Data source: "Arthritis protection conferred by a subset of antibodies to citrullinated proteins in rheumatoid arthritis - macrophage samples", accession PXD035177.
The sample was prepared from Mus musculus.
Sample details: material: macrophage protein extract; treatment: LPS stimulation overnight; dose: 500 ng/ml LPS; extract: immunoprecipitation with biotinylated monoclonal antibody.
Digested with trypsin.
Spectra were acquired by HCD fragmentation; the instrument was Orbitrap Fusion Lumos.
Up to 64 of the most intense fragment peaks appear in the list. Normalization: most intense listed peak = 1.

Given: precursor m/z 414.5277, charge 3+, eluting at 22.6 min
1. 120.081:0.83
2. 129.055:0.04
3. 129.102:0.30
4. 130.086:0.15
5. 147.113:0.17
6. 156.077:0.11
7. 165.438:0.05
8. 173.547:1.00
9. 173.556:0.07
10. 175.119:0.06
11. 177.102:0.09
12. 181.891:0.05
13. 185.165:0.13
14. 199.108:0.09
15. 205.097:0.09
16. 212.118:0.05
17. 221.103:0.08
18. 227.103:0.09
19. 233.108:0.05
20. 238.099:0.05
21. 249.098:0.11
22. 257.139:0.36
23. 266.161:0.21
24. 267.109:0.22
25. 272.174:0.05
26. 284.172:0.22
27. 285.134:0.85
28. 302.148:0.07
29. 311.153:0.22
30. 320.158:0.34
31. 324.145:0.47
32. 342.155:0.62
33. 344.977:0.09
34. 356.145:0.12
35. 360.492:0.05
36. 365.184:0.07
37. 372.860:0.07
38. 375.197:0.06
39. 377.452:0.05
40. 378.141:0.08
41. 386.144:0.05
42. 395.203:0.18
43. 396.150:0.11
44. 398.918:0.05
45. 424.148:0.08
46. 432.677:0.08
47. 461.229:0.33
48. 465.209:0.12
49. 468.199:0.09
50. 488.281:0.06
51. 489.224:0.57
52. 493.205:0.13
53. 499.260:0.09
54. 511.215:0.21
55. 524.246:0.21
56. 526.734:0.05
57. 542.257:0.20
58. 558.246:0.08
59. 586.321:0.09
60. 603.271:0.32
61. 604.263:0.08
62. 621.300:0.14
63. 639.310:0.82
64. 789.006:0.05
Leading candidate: HFGFNPEEHK, confident, 99%
Chemical formula: C57H76N16O16
Calculated mass: 1240.5625 Da
Precursor mass error: -1.0 ppm
Protein: E3 ubiquitin-protein ligase RNF213 (Rnf213, E9Q555)
Location: 359-368
Species: Mus musculus
Precursor neutral mass: 1240.561 Da
Assignments:
1. 120.081:0.83 = imm. F
2. 129.055:0.04 = unknown
3. 129.102:0.30 = y1-H2O
4. 130.086:0.15 = y1-NH3
5. 147.113:0.17 = y1
6. 156.077:0.11 = unknown
7. 165.438:0.05 = unknown
8. 173.547:1.00 = unknown
9. 173.556:0.07 = unknown
10. 175.119:0.06 = unknown
11. 177.102:0.09 = internal-FG-CO
12. 181.891:0.05 = unknown
13. 185.165:0.13 = unknown
14. 199.108:0.09 = internal-PE-CO
15. 205.097:0.09 = internal-FG
16. 212.118:0.05 = unknown
17. 221.103:0.08 = unknown
18. 227.103:0.09 = internal-PE
19. 233.108:0.05 = unknown
20. 238.099:0.05 = unknown
21. 249.098:0.11 = internal-EH-H2O
22. 257.139:0.36 = a2
23. 266.161:0.21 = y2-H2O
24. 267.109:0.22 = internal-EH
25. 272.174:0.05 = unknown
26. 284.172:0.22 = y2
27. 285.134:0.85 = b2
28. 302.148:0.07 = unknown
29. 311.153:0.22 = y5-H2O++
30. 320.158:0.34 = y5++
31. 324.145:0.47 = b3-H2O
32. 342.155:0.62 = b3
33. 344.977:0.09 = unknown
34. 356.145:0.12 = internal-PEE
35. 360.492:0.05 = unknown
36. 365.184:0.07 = unknown
37. 372.860:0.07 = unknown
38. 375.197:0.06 = unknown
39. 377.452:0.05 = unknown
40. 378.141:0.08 = internal-EEH-H2O
41. 386.144:0.05 = unknown
42. 395.203:0.18 = y3-H2O
43. 396.150:0.11 = internal-EEH
44. 398.918:0.05 = unknown
45. 424.148:0.08 = unknown
46. 432.677:0.08 = unknown
47. 461.229:0.33 = a4
48. 465.209:0.12 = unknown
49. 468.199:0.09 = unknown
50. 488.281:0.06 = unknown
51. 489.224:0.57 = b4
52. 493.205:0.13 = internal-PEEH
53. 499.260:0.09 = unknown
54. 511.215:0.21 = unknown
55. 524.246:0.21 = y4-H2O
56. 526.734:0.05 = unknown
57. 542.257:0.20 = y4
58. 558.246:0.08 = unknown
59. 586.321:0.09 = unknown
60. 603.271:0.32 = b5
61. 604.263:0.08 = unknown
62. 621.300:0.14 = y5-H2O
63. 639.310:0.82 = y5
64. 789.006:0.05 = unknown